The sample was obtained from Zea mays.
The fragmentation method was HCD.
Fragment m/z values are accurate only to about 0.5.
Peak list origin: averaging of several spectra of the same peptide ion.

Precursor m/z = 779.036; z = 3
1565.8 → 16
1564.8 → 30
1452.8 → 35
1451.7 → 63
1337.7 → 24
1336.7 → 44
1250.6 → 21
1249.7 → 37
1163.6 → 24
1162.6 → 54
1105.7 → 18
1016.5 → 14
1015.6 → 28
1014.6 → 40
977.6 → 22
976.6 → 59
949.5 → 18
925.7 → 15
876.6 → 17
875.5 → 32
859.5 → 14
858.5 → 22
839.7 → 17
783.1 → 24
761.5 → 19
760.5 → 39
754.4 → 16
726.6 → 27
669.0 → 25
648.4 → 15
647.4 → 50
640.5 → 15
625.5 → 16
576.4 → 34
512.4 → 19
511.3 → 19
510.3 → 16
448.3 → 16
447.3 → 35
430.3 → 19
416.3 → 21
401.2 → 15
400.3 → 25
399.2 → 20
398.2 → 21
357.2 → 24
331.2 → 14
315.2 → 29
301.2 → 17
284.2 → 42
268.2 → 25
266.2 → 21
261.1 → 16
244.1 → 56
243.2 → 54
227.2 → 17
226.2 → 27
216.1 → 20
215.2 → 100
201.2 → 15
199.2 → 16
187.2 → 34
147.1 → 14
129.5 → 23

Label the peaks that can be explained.
| m/z | ion |
|---|---|
| 147.1 | y1 |
| 284.2 | y2 |
| 447.3 | y3 |
| 576.4 | y4 |
| 647.4 | y5 |
| 760.5 | y6 |
| 875.5 | y7 |
| 976.6 | y8 |
| 1105.7 | y9 |
| 1162.6 | y10 |
| 1249.7 | y11 |
| 625.5 | y11²⁺ |
| 1336.7 | y12 |
| 669.0 | y12²⁺ |
| 1451.7 | y13 |
| 726.6 | y13²⁺ |
| 1564.8 | y14 |
| 783.1 | y14²⁺ |
| 839.7 | y15²⁺ |
| 925.7 | y17²⁺ |
| 243.2 | b2 |
| 357.2 | b3 |
| 266.2 | y2-H2O |
| 430.3 | y3-NH3 |
| 858.5 | y7-NH3 |
| 640.5 | b6-H2O |
| 754.4 | b7-NH3 |
| 215.2 | a2 |
| 648.4 | y5 iso1 |
| 761.5 | y6 iso1 |
| 859.5 | y7-NH3 iso1 |
| 876.6 | y7 iso1 |
| 977.6 | y8 iso1 |
| 1163.6 | y10 iso1 |
| 1250.6 | y11 iso1 |
| 1337.7 | y12 iso1 |
| 1452.8 | y13 iso1 |
| 1565.8 | y14 iso1 |

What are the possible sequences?
LENEATLLDSSGETDLAEYHK (very strong)

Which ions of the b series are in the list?
b2 and b3.

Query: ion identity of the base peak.
Ion: a2. m/z: 215.2. Corresponds to the first 2 residues (LE), charge 1+, minus CO.

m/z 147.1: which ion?
m/z 147.1 is labelled y1, which refers to the last residue (K), charge 1+.

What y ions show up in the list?
y1, y2, y3, y4, y5, y6, y7, y8, y9, y10, y11, y12, y13, y14, y15 and y17.